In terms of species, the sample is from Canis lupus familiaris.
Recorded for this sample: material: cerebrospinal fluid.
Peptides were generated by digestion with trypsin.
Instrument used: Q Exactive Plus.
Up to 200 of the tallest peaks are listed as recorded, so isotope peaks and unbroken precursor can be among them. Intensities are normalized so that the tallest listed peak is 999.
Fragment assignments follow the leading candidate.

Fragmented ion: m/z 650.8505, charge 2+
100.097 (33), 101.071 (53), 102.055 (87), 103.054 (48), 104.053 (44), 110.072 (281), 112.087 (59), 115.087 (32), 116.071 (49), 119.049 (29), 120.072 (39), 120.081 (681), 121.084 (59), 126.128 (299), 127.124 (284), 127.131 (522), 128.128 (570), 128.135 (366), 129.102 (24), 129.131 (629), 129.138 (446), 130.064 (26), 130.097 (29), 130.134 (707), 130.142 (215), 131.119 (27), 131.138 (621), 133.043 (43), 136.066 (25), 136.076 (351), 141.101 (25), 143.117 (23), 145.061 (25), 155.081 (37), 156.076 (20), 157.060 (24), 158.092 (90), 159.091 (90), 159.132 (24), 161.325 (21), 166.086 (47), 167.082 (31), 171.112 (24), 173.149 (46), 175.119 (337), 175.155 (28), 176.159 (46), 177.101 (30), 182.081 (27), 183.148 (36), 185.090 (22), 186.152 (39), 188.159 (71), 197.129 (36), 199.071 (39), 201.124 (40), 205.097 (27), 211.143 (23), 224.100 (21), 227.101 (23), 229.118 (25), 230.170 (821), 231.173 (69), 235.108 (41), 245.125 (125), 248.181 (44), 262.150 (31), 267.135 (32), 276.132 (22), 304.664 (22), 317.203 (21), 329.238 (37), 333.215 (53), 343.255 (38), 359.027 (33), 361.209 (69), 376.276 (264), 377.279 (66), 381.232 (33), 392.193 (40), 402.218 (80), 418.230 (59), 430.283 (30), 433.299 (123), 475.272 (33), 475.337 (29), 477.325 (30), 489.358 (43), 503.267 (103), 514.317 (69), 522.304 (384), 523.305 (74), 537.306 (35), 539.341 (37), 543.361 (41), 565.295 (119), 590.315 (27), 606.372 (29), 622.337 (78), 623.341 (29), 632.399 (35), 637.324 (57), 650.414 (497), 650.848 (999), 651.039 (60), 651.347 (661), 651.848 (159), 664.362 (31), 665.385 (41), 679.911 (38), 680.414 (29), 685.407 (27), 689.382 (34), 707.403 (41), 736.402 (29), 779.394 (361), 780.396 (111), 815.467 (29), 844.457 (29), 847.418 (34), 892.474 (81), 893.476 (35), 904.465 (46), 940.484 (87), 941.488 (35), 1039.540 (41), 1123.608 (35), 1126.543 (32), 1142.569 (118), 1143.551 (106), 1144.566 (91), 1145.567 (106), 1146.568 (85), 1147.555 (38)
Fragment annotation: 175.119 [y1 +R], 262.150 [y2 +S], 522.304 [y4 +LF], 637.324 [y5 +D], 736.402 [y6 +V], 940.484 [y8 +GF], 361.209 [b1 +(tmt)-M], 418.230 [b2 +G], 565.295 [b3 +F], 664.362 [b4 +V], 779.394 [b5 +D], 892.474 [b6 +L], 1039.540 [b7 +F], 158.092 [y1-NH3], 245.125 [y2-NH3], 392.193 [y3-NH3], 333.215 [a1], 537.306 [a3], 650.848 [p 2+], 104.053 [immonium M], 112.087 [immonium R-NH3], 120.081 [immonium F], 230.170 [whole tag], 126.128 [reporter ion], 127.124 [reporter ion], 127.131 [reporter ion], 128.128 [reporter ion], 128.135 [reporter ion], 129.131 [reporter ion], 129.138 [reporter ion], 130.134 [reporter ion], 130.142 [reporter ion], 131.138 [reporter ion], 121.084 [immonium F isotope], 231.173 [whole tag isotope], 523.305 [y4 isotope], 651.347 [p 2+ isotope], 651.848 [p 2+ 2nd isotope], 780.396 [b5 isotope], 893.476 [b6 isotope], 941.488 [y8 isotope]
Call: (tmt)-MGFVDLFSR
Confidence: 99%
Runners-up: none close
Mods: a TMT 6/10/11-plex tag on the N-terminus | Formula: C57[13C]4H94N13[15N]O15S | Monoisotopic mass: 1299.6848 Da | Precursor mass error: +1.2 ppm | Backbone bonds with an ion: 8 of 8 | Species: Canis lupus | Observed mass: 1299.686 Da | Residues whose order the peaks leave open: none